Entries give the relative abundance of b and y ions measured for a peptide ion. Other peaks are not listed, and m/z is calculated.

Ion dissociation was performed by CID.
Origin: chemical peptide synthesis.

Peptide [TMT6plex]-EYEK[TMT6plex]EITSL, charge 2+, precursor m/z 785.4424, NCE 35
picco 359.213: 210 b1
picco 504.792: 150 b4²⁺
picco 522.276: 70 b2
picco 569.313: 999 b5²⁺
picco 606.340: 20 y8²⁺
picco 625.855: 869 b6²⁺
picco 651.319: 230 b3
picco 676.379: 779 b7²⁺
picco 719.895: 450 b8²⁺
picco 919.566: 220 y6
picco 1008.577: 30 b4
picco 1048.609: 80 y7
picco 1137.619: 60 b5
picco 1211.672: 200 y8
picco 1250.703: 50 b6

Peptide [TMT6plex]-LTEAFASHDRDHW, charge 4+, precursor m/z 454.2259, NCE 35
picco 205.097: 30 y1
picco 307.146: 10 y4²⁺
picco 318.139: 10 y7³⁺
picco 342.156: 110 y2
picco 343.254: 70 b1
picco 364.659: 10 y5²⁺
picco 390.841: 809 y9³⁺
picco 414.520: 599 y10³⁺
picco 433.189: 70 y6²⁺
picco 444.302: 120 b2
picco 476.705: 270 y7²⁺
picco 491.583: 30 b11³⁺
picco 512.223: 769 y8²⁺
picco 537.269: 200 b12³⁺
picco 543.793: 120 b8²⁺
picco 573.345: 679 b3
picco 585.757: 999 y9²⁺
picco 601.306: 20 b9²⁺
picco 613.284: 20 y4
picco 621.276: 739 y10²⁺
picco 644.382: 589 b4
picco 685.797: 30 y11²⁺
picco 736.870: 10 b11²⁺
picco 791.450: 50 b5

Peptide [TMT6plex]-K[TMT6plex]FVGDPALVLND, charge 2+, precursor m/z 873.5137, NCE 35
picco 361.172: 20 y3
picco 460.240: 10 y4
picco 551.837: 20 b6²⁺
picco 573.324: 40 y5
picco 587.428: 230 b1
picco 644.361: 619 y6
picco 693.431: 999 b9²⁺
picco 734.497: 40 b2
picco 741.414: 260 y7
picco 749.974: 569 b10²⁺
picco 806.995: 649 b11²⁺
picco 833.565: 100 b3
picco 856.441: 120 y8
picco 890.586: 20 b4
picco 1005.613: 599 b5
picco 1159.599: 20 y11
picco 1173.703: 40 b7
picco 1286.787: 50 b8
picco 1385.856: 70 b9
picco 1498.940: 20 b10

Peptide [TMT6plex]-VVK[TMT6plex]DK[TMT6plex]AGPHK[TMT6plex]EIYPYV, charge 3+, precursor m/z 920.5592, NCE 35
picco 378.202: 94 y3
picco 450.800: 156 b4²⁺
picco 541.266: 62 y4
picco 629.429: 125 b5²⁺
picco 664.947: 156 b6²⁺
picco 687.885: 62 y9²⁺
picco 693.458: 312 b7²⁺
picco 716.395: 31 y10²⁺
picco 741.984: 375 b8²⁺
picco 785.565: 999 b3
picco 810.514: 125 b9²⁺
picco 900.592: 687 b4
picco 930.543: 187 y12²⁺
picco 988.056: 62 y13²⁺
picco 989.143: 125 b10²⁺
picco 1053.664: 343 b11²⁺
picco 1110.206: 281 b12²⁺
picco 1140.650: 62 y7
picco 1166.685: 62 y14²⁺
picco 1191.738: 655 b13²⁺
picco 1216.219: 94 y15²⁺
picco 1257.850: 31 b5
picco 1328.887: 62 b6
picco 1374.762: 31 y9
picco 1385.908: 31 b7
picco 1431.783: 62 y10
picco 1482.961: 62 b8

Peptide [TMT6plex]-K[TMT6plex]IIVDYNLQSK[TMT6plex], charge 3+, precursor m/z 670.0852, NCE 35
picco 294.218: 40 b1²⁺
picco 350.760: 100 b2²⁺
picco 376.276: 110 y1
picco 407.302: 230 b3²⁺
picco 456.836: 160 b4²⁺
picco 463.308: 390 y2
picco 514.349: 999 b5²⁺
picco 587.428: 20 b1
picco 591.366: 400 y3
picco 595.881: 290 b6²⁺
picco 652.903: 889 b7²⁺
picco 654.872: 20 y9²⁺
picco 700.512: 30 b2
picco 704.450: 170 y4
picco 709.445: 519 b8²⁺
picco 773.474: 350 b9²⁺
picco 813.596: 30 b3
picco 816.990: 110 b10²⁺
picco 818.493: 150 y5
picco 912.665: 30 b4
picco 981.557: 260 y6
picco 1027.692: 50 b5
picco 1096.584: 50 y7
picco 1190.755: 20 b6
picco 1195.652: 40 y8
picco 1304.798: 30 b7
picco 1308.736: 10 y9
picco 1417.882: 20 b8

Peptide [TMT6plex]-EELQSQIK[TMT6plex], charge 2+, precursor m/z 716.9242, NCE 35
picco 352.729: 21 y4²⁺
picco 359.213: 479 b1
picco 376.276: 895 y1
picco 416.758: 62 y5²⁺
picco 473.300: 208 y6²⁺
picco 488.255: 999 b2
picco 489.360: 687 y2
picco 537.821: 104 y7²⁺
picco 601.339: 812 b3
picco 617.418: 437 y3
picco 704.450: 791 y4
picco 729.398: 624 b4
picco 816.430: 312 b5
picco 832.509: 458 y5
picco 944.489: 603 b6
picco 945.593: 749 y6
picco 1057.573: 520 b7
picco 1074.636: 437 y7

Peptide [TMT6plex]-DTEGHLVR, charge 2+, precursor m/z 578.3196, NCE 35
picco 175.119: 170 y1
picco 262.669: 10 y4²⁺
picco 274.187: 60 y2
picco 345.197: 440 b1
picco 385.188: 999 b5²⁺
picco 387.271: 50 y3
picco 406.225: 20 y7²⁺
picco 441.730: 769 b6²⁺
picco 446.245: 270 b2
picco 491.264: 390 b7²⁺
picco 524.330: 110 y4
picco 581.352: 40 y5
picco 632.309: 190 b4
picco 710.394: 90 y6
picco 769.368: 350 b5
picco 811.442: 450 y7
picco 882.452: 360 b6
picco 981.520: 480 b7

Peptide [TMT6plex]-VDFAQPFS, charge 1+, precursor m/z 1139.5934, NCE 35
picco 329.239: 10 b1
picco 444.266: 190 b2
picco 591.334: 130 b3
picco 662.371: 250 b4
picco 790.430: 999 b5
picco 887.482: 30 b6
picco 1034.551: 200 b7

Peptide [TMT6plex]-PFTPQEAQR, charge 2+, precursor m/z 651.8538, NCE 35
picco 252.132: 20 y4²⁺
picco 303.178: 20 y2
picco 327.223: 20 b1
picco 374.215: 490 y3
picco 474.291: 380 b2
picco 503.257: 60 y4
picco 575.339: 999 b3
picco 631.316: 210 y5
picco 728.369: 859 y6
picco 800.450: 260 b5
picco 829.416: 300 y7
picco 929.493: 749 b6
picco 976.485: 180 y8
picco 1000.530: 260 b7
picco 1128.589: 350 b8

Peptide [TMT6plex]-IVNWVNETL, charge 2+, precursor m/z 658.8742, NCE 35
picco 233.150: 227 y2
picco 343.254: 91 b1
picco 362.192: 136 y3
picco 442.323: 136 b2
picco 476.235: 318 y4
picco 556.366: 136 b3
picco 575.304: 136 y5
picco 742.445: 182 b4
picco 761.383: 91 y6
picco 841.513: 999 b5
picco 875.426: 91 y7
picco 955.556: 227 b6
picco 1084.599: 681 b7